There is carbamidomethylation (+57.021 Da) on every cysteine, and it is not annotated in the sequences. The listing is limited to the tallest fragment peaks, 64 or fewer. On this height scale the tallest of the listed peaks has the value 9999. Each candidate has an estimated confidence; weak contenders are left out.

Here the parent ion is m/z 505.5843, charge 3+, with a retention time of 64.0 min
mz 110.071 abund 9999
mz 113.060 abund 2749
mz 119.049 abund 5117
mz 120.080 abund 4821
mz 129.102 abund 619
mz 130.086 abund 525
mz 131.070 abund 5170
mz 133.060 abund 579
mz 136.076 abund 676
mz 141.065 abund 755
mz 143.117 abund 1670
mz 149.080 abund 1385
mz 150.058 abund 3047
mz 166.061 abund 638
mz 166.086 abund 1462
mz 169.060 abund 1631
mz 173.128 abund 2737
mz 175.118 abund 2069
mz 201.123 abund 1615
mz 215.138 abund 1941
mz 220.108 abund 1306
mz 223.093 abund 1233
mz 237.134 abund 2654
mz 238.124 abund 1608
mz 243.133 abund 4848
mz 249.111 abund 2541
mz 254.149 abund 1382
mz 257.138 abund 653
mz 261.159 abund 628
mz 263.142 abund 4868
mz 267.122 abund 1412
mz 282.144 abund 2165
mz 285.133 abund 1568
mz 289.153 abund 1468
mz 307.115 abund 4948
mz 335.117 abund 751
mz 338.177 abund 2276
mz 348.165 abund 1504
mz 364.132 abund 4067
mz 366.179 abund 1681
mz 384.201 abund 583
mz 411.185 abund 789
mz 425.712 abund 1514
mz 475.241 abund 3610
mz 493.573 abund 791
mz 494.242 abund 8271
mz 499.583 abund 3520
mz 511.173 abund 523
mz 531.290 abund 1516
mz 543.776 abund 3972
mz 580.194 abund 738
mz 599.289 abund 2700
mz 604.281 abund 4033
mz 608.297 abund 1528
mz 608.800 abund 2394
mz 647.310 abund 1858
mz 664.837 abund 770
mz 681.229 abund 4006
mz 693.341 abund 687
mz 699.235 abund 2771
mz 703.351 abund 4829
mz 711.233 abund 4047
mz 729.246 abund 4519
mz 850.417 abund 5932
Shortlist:
1. EGLEVHFVEHYR (confidence 99%)
Modifications: none
Calculated monoisotopic mass: 1513.7314 Da
Precursor error: -0.2 ppm
Intensity explained: 51%
From protein: Lon protease homolog, mitochondrial (LONP1, P36776)
Measured neutral mass: 1513.731 Da
Residues whose order the peaks leave open: E1-G2
Fragment matches: 175.12 [y1], 338.18 [y2], 475.24 [y3], 238.12 [y3++], 604.28 [y4], 703.35 [y5], 850.42 [y6], 425.71 [y6++], 494.24 [y7++], 543.78 [y8++], 608.30 [y9++], 664.84 [y10++], 599.29 [y9-H2O++], 169.06 [b2-H2O], 282.14 [b3-H2O], 411.19 [b4-H2O], 647.31 [b6-H2O], 499.58 [p-H2O+++], 215.14 [int LE-CO], 237.13 [int VH], 243.13 [int LE], 257.14 [int HF-CO], 285.13 [int HF], 384.20 [int VHF], 110.07 [imm. H], 120.08 [imm. F], 136.08 [imm. Y]

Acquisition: This one is from Homo sapiens. Recorded for this sample: strain: K562; treatment: none (nuclear proteome); extract: nuclear extract, FASP digest; method: label-free, SAX fractionation; fraction: SAX pH 5. The experiment used HCD for fragmentation.